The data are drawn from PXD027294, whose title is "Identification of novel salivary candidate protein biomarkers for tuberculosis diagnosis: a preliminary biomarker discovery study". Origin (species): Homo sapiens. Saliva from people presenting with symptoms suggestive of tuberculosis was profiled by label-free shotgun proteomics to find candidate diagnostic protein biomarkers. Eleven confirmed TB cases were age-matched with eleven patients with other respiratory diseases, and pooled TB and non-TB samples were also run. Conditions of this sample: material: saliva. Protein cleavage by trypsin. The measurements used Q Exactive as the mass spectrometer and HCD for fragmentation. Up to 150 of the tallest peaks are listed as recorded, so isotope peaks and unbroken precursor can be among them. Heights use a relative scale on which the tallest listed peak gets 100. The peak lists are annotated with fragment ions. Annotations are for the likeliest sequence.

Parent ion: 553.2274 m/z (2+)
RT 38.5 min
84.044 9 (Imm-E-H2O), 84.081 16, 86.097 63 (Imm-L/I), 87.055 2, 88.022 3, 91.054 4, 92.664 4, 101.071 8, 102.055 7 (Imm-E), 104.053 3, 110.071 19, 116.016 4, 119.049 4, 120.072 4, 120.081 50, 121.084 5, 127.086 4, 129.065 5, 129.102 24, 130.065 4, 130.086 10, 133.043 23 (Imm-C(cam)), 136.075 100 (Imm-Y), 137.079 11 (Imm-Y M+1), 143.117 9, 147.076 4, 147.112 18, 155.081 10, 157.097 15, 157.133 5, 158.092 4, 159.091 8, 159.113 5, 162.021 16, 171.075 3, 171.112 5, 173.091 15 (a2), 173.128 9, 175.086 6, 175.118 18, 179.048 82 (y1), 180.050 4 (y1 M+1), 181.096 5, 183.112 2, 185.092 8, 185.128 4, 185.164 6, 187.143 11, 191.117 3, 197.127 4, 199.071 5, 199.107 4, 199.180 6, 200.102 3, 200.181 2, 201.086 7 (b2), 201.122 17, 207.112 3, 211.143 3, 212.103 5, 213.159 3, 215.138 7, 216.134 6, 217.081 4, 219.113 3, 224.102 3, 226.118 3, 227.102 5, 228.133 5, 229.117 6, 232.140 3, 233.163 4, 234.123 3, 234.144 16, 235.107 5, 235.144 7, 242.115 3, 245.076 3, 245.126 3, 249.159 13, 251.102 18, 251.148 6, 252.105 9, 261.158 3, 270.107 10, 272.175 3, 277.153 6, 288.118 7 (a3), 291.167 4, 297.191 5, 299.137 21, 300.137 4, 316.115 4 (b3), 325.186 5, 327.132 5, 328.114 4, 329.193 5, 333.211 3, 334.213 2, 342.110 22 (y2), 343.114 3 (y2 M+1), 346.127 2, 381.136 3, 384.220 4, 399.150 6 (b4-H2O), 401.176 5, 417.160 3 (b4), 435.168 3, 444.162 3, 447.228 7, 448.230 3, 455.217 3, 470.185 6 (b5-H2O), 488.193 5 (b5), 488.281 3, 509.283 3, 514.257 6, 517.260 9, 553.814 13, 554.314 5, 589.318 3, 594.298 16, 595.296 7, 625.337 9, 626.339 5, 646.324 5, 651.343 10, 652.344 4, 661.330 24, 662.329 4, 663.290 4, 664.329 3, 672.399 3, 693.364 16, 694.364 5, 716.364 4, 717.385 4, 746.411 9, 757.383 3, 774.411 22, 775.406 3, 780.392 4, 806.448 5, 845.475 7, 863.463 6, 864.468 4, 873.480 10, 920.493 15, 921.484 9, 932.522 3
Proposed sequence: AEDTALYYC[+57.0215] (uncertain) / AEDTAIYYC[+57.0215] (uncertain)